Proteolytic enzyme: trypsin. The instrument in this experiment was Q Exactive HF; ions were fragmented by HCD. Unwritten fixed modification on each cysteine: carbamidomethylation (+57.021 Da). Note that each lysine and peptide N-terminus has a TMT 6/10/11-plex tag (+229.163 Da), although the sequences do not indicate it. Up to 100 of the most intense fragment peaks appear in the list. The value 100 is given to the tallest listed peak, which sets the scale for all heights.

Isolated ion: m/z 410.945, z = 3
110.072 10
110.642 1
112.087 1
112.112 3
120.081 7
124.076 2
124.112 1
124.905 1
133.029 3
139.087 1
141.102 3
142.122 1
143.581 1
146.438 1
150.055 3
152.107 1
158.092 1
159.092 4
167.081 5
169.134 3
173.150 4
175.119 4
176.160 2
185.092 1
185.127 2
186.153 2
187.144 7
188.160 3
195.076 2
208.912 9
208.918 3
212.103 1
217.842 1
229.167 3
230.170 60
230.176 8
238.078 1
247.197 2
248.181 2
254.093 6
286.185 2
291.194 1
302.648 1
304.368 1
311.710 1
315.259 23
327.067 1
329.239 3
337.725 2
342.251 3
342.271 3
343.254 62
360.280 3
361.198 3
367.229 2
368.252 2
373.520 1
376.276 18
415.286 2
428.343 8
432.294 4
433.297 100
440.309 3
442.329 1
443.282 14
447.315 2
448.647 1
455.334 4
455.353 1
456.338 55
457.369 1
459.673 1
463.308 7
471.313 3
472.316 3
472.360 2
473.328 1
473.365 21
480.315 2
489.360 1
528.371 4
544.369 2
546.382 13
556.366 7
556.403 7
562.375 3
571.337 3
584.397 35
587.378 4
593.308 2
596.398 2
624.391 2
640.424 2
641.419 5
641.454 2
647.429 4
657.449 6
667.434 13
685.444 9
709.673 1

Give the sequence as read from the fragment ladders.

The neutral mass of the precursor (m/z 410.945, 3+) is 1229.813 Da.

y fragments, read from the C-terminus, starting with one water and one proton (19.018):
y1 376.276: +357.258 = K(+229.16)
y2 433.297: +57.021 = G
y3 546.382: +113.085 = L/I
y4 647.429: +101.047 = T
The whole peptide (MH+) lies 583.39 above the last y ion, matching unidentified residues

Reading the b ions from the N-terminus, with a proton (1.007) as the start:
b1 343.254: +342.247 = L/I with the terminal +229.16
b2 456.338: +113.084 = L/I
b3 584.397: +128.059 = Q
b4 685.444: +101.047 = T
Difference between MH+ less water and the last b ion: 527.37 = unidentified residues

Spectrum assigned to LLQTIGK (calc. 1229.811 Da). Note that the steps do not separate L from I.

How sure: 99%
Marked peaks:
* 376.276 = y1
* 433.297 = y2
* 546.382 = y3
* 647.429 = y4
* 343.254 = b1
* 456.338 = b2
* 584.397 = b3
* 685.444 = b4
* 415.286 = y2-H2O
* 528.371 = y3-H2O
* 667.434 = b4-H2O
* 315.259 = a1
* 428.343 = a2
* 556.403 = a3
* 657.449 = a4
* 230.170 = intact tag